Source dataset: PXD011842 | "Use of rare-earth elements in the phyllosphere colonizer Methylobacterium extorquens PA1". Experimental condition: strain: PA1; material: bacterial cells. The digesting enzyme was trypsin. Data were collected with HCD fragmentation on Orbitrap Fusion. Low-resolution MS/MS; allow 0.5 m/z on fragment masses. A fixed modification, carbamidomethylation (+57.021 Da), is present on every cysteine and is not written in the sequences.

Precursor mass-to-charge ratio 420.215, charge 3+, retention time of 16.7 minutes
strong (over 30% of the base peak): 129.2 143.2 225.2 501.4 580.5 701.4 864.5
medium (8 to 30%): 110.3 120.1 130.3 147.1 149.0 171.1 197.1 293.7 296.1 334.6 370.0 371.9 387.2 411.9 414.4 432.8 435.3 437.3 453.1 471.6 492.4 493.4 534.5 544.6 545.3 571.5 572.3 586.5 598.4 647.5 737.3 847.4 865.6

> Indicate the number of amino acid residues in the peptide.
10 residues long.

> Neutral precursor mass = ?
With 1.00728 as the proton mass, (m/z − 1.00728) × 3 = 1257.623 Da.

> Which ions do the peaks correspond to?
147.1 y1; 586.5 y4; 293.7 y4^2+; 701.4 y5; 864.5 y6; 432.8 y6^2+; 501.4 y7^2+; 334.6 y7^3+; 580.5 y9^2+; 387.2 y9^3+; 171.1 b2; 847.4 y6-NH3; 492.4 y7-H2O^2+; 571.5 y9-H2O^2+; 143.2 a2; 414.4 precursor-H2O^3+; 865.6 y6 isotope

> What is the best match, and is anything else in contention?
VASHYDRPWK
Match confidence: secure, 99%

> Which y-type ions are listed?
y1, y4, y5, y6, y7 and y9.